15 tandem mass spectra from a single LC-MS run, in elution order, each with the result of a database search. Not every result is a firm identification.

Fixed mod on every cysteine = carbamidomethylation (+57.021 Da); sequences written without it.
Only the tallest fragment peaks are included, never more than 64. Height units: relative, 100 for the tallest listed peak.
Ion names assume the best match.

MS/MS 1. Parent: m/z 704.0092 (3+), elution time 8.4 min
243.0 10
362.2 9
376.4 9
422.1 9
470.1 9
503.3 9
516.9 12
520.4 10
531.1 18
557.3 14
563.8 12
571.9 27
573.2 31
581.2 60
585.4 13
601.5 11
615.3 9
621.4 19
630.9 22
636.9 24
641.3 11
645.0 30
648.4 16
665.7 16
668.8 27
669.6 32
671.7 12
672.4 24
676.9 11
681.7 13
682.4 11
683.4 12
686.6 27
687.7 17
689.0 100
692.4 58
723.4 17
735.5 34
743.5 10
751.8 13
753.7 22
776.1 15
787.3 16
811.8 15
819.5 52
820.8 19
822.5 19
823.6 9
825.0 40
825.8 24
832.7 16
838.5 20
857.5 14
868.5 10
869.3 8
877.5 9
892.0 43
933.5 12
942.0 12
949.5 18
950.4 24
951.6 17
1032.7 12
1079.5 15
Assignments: y5+ (520.4); y6+ +Q (648.4); y7+ +S (735.5); y8+ +S (822.5); y9+ +Q (950.4); y11++ +YQ (621.4); y16++ (949.5); b4+ (470.1); b8+ (1032.7); b8++ (516.9); b9++ +Q (581.2); b10++ +Q (645.0); y5-NH3+ (503.3); y8+ isotope (823.6); y9+ isotope (951.6)
Possible peptides:
1) VLQERENYQQSSQSSQAK: very high
Mods: none
Precursor mass error: -1.4 ppm
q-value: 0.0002
Stretches of unproven order: V1-L2, Q3-E4, R5-N7, S14-K18

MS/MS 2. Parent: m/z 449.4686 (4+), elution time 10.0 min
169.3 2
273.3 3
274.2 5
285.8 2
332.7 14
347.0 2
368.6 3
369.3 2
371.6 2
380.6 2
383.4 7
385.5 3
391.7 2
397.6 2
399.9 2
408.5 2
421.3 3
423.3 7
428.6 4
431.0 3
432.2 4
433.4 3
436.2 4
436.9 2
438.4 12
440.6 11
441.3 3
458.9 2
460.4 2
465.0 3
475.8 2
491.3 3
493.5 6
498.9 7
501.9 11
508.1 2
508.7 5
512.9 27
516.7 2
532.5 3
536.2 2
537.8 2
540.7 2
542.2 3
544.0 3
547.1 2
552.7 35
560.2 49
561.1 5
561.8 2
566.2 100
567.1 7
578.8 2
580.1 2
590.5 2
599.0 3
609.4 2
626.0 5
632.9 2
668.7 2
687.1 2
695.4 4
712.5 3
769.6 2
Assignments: y2+ +VR (274.2); y4+ +GE (460.4); y8++ (501.9); y9++ +T (552.7); y12+++ +REF (512.9); y13+++ +C (566.2); y13-H2O+++ (560.2)
Possible peptides:
1) VCREFTEREQGEVR: moderate

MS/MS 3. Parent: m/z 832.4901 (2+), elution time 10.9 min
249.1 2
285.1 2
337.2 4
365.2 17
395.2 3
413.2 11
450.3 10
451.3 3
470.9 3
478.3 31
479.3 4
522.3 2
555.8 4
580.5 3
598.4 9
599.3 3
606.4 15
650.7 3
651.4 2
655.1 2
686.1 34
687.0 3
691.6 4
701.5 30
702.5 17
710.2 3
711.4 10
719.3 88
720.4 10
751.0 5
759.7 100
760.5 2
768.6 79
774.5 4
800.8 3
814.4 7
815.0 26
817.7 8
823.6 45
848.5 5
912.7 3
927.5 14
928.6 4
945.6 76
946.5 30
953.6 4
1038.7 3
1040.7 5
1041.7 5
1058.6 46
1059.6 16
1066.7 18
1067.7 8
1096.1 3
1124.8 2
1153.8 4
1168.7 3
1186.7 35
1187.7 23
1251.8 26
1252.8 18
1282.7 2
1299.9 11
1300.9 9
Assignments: y3+ +HEK (413.2); y5+ +GK (598.4); y6+ +L (711.4); y7+ +H (848.5); y8+ +P (945.6); y9+ +L (1058.6); y10+ +K (1186.7); y11+ +I (1299.9); y12++ +H (719.3); y13++ +V (768.6); b4+ (365.2); b5+ +I (478.3); b6+ +K (606.4); b9+ +LPH (953.6); b10+ +L (1066.7); b12+ +GK (1251.8); y3-H2O+ (395.2); y8-H2O+ (927.5); y9-H2O+ (1040.7); y10-H2O+ (1168.7); b7-H2O+ (701.5); a4+ (337.2); a5+ (450.3); a7+ (691.6); a10+ (1038.7); b14++ or y13-H2O++ (759.7); parent-H2O++ (823.6); b5+ isotope (479.3); y5+ isotope (599.3); b7-H2O+ isotope (702.5); y8-H2O+ isotope (928.6); y8+ isotope (946.5); y9+ isotope (1059.6); b10+ isotope (1067.7); y10+ isotope (1187.7); b12+ isotope (1252.8); y11+ isotope (1300.9)
Possible peptides:
1) AGVHIKLPHLGKHEK: very high
Mods: none
Precursor mass error: -1.5 ppm
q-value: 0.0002
Organism: Rattus norvegicus
Stretches of unproven order: A1-G2, G11-K12, H13-K15

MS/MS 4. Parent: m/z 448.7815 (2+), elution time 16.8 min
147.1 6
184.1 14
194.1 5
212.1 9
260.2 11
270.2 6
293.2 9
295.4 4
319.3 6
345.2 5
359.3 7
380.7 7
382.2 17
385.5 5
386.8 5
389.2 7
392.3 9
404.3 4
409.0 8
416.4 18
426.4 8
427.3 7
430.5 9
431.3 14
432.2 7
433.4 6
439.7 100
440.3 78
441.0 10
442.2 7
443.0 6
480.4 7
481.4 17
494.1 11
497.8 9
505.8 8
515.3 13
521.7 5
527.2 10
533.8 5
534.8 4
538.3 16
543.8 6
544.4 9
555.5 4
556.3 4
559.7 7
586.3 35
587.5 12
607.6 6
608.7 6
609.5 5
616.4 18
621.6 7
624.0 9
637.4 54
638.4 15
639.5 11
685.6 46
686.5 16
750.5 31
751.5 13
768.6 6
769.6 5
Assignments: no assignments
Possible peptides: unidentified

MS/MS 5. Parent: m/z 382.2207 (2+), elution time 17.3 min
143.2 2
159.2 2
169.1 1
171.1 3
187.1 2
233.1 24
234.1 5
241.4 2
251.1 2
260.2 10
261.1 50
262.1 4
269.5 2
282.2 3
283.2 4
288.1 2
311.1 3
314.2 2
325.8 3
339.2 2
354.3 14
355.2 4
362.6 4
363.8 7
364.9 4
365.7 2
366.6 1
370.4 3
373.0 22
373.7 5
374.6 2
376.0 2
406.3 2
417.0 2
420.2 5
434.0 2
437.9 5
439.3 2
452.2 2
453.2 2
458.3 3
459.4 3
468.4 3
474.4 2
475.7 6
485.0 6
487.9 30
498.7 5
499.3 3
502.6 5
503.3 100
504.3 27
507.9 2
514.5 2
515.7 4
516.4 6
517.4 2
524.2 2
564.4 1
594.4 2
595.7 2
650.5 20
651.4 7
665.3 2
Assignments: no assignments
Possible peptides: unassigned

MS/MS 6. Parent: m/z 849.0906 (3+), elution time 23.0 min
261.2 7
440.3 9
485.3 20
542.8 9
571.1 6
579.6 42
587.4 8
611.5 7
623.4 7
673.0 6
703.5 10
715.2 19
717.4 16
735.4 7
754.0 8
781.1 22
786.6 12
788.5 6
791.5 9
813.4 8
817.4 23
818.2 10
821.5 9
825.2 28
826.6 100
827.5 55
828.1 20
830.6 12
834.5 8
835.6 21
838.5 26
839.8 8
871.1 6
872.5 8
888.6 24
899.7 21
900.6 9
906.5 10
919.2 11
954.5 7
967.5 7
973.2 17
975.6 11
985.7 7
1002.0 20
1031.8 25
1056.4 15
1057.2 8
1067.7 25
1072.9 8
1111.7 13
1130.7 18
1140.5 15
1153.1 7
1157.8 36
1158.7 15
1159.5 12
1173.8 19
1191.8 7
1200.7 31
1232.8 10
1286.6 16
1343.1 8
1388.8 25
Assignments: y4+ (485.3); y7+ +PED (826.6); y10+ +PYA (1157.8); y10++ (579.6); y11+ +E (1286.6); y14++ +CGG (781.1); y18++ (973.2); y21+++ +EQG (754.0); b9+ (872.5); b10+ +L (985.7); b14+ (1388.8); b16++ +PY (825.2); b10-H2O+ (967.5); y7+ isotope (827.5); y10+ isotope (1158.7)
Possible peptides:
1) SAKEQGATVLCGGEPYAPEDPKLK: high
Mods: only the fixed ones
Precursor mass error: -1.2 ppm
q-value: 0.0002
Organism: Rattus norvegicus
Stretches of unproven order: S1-K3, E4-G6, A7-V9, C11-G13, P15-Y16, P18-D20, P21-K24

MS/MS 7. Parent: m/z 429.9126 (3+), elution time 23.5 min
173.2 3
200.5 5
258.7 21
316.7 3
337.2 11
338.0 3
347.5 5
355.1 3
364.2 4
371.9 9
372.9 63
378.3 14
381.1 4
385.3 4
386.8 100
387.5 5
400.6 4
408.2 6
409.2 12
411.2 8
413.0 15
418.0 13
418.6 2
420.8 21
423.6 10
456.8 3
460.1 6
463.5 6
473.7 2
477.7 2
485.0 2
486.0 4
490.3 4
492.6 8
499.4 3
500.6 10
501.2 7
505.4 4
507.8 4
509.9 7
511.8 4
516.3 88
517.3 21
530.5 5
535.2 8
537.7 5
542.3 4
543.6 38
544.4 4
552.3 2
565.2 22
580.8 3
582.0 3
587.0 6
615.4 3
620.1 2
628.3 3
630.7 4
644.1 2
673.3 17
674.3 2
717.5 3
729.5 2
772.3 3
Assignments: no assignments
Possible peptides: unassigned

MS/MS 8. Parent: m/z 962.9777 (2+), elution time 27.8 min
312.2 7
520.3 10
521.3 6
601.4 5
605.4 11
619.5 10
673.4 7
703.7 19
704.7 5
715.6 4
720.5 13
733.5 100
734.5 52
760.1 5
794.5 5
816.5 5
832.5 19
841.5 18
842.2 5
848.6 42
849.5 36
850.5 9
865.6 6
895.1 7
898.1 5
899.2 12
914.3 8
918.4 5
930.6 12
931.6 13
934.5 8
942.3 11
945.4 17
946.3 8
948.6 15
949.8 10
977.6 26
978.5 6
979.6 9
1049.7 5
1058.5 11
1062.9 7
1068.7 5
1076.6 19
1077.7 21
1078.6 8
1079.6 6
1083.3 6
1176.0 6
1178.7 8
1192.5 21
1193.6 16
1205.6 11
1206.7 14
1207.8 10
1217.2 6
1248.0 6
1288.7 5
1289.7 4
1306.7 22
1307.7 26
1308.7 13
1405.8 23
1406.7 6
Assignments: y8+ (848.6); b7+ (715.6); b9+ +NT (930.6); b10+ +F (1077.7); b11+ +T (1178.7); b12+ +E (1307.7); y6-NH3+ (601.4); y9-H2O+ (977.6); y12-NH3+ (1306.7); a10+ (1049.7); b12+ isotope (1308.7)
Possible peptides:
1) SSVEQALNTFTEIAASEK: low

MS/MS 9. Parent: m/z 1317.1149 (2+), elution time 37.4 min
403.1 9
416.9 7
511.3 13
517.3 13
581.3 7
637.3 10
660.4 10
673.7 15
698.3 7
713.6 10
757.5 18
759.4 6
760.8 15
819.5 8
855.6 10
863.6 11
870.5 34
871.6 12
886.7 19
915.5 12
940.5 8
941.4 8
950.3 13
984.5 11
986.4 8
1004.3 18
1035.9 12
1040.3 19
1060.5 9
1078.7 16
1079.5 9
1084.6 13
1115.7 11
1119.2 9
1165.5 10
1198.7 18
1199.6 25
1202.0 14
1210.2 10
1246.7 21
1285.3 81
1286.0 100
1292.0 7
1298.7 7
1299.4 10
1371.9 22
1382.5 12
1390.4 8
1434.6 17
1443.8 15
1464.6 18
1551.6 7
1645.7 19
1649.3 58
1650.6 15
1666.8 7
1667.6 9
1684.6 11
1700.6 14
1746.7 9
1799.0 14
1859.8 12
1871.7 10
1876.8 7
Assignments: y5+ (660.4); y6+ +P (757.5); y7+ +L (870.5); y9+ +VD (1084.6); y10+ +D (1199.6); b8+ (950.3); b13+ (1434.6); b17+ (1876.8); y15-NH3+ (1666.8); b7-H2O+ (819.5); b9-H2O+ (1060.5); b16-NH3+ (1746.7); b17-NH3+ (1859.8); y7+ isotope (871.6); y15-NH3+ isotope (1667.6)
Possible peptides:
1) SEM[Oxidation]DETQIQLAGDDVDLPEDLRK: high
Mods: oxidation on M3
Precursor mass error: -0.8 ppm
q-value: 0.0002
Organism: Rattus norvegicus
Stretches of unproven order: S1-I8, Q9-D13, V15-D16, E19-K23

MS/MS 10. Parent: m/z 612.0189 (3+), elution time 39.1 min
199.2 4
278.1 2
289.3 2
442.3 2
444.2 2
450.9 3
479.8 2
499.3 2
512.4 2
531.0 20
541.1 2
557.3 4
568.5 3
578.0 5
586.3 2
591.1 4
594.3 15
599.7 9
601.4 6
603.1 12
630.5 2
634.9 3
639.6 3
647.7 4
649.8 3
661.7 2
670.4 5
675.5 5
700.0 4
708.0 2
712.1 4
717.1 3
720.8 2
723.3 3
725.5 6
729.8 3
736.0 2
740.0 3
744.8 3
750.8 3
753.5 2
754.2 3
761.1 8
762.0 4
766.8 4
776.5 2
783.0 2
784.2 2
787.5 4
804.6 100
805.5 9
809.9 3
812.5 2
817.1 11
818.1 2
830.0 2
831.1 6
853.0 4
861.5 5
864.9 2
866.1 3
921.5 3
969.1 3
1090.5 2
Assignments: y12++ (594.3)
Possible peptides:
1) RVDLYLALQSAVSASLK: very low
2) KAKALHTVQSAPVSLPW at M+1: very low
Different peptides fit this precursor.

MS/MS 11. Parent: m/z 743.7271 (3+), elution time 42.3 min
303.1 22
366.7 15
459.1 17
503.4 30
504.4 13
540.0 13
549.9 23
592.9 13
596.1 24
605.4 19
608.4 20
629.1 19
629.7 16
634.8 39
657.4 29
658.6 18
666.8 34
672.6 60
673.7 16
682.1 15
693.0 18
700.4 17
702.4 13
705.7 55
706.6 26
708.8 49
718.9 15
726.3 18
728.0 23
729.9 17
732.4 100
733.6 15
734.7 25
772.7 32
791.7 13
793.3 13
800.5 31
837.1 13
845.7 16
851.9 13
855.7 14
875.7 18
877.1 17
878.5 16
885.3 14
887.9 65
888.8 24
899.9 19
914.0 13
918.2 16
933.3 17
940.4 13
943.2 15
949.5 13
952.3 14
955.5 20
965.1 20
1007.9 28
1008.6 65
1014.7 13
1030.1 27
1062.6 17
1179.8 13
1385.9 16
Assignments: y3+ +AGR (303.1); y5+ +AE (503.4); y7+ +TK (732.4); y12++ (608.4); y14++ +AE (708.8); y15++ +K (772.7); y16++ +E (837.1); y17++ +T (887.9); y18+++ +Q (634.8); y19++ +L (1007.9); y20+++ +V (705.7); b8+ (885.3); b9+ +E (1014.7); b11++ +VA (592.9); b12++ +E (657.4); b13++ +A (693.0); b17++ (899.9); b19+++ +EA (666.8); y19+++ or y13++ (672.6); y5+ isotope (504.4); y7+ isotope (733.6)
Possible peptides:
1) DVLQTEKAEVAEALTKAEAGR: very high
Mods: none
Precursor mass error: -2.4 ppm
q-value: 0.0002
Organism: Rattus norvegicus
Stretches of unproven order: V10-A11, T15-K16, G20-R21

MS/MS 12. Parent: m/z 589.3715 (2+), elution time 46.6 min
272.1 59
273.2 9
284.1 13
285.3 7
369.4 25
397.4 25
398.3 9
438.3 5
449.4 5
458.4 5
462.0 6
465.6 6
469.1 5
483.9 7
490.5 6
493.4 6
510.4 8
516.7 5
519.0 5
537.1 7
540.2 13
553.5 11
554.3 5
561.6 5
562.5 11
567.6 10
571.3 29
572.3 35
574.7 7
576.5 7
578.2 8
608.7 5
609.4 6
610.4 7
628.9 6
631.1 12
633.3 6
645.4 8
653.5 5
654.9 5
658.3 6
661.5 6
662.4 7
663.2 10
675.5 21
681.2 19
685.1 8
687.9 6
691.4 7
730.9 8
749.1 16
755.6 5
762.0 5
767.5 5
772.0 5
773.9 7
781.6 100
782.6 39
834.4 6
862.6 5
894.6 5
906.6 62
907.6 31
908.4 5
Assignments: no assignments
Possible peptides: not identified

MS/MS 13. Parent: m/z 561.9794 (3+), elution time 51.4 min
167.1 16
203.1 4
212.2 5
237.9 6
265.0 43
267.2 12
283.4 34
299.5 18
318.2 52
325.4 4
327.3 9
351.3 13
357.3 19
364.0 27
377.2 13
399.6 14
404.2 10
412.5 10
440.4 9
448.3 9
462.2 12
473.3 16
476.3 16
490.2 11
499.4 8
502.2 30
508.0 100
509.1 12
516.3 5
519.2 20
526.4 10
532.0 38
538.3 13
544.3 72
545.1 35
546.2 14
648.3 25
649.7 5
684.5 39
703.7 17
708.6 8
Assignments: no assignments
Possible peptides: none found

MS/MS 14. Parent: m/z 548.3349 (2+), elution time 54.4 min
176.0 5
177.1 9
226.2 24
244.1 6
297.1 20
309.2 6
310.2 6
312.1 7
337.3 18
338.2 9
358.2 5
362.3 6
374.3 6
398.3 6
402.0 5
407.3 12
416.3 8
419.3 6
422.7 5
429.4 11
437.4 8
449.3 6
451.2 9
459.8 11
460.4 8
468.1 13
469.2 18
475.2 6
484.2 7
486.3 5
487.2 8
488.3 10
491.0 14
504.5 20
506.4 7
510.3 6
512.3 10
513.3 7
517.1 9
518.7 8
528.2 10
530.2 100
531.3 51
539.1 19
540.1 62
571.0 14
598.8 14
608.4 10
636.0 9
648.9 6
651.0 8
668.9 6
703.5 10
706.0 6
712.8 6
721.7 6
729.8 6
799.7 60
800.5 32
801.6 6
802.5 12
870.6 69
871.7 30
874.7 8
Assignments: no assignments
Possible peptides: unknown

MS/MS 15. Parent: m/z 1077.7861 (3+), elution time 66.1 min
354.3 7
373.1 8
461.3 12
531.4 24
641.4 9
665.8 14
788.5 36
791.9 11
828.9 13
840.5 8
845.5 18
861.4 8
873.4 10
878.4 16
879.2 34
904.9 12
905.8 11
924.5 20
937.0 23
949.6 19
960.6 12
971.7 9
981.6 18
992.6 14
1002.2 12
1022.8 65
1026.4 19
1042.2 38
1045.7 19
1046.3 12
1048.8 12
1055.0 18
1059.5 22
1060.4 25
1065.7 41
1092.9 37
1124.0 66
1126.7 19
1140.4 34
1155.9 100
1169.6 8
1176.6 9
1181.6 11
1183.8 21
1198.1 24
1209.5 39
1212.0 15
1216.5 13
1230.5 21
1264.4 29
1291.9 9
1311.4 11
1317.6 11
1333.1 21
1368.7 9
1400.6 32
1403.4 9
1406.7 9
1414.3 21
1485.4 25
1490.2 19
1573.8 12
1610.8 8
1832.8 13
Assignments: no assignments
Possible peptides: unassigned

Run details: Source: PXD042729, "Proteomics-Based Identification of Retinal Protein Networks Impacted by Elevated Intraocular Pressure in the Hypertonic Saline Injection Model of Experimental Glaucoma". The sample was taken from Rattus norvegicus. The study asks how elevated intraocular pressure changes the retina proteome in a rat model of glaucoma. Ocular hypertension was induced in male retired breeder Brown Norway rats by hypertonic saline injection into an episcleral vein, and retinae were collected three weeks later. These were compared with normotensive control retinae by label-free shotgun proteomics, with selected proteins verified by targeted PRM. Sample details: strain: Brown Norway; material: retina; health: ocular hypertension; treatment: hypertonic saline episcleral vein injection; time: 3 weeks after ocular hypertension. Peptides were generated by digestion with trypsin. Run on LTQ Orbitrap Velos. Expect fragment mass errors of up to 0.5 m/z.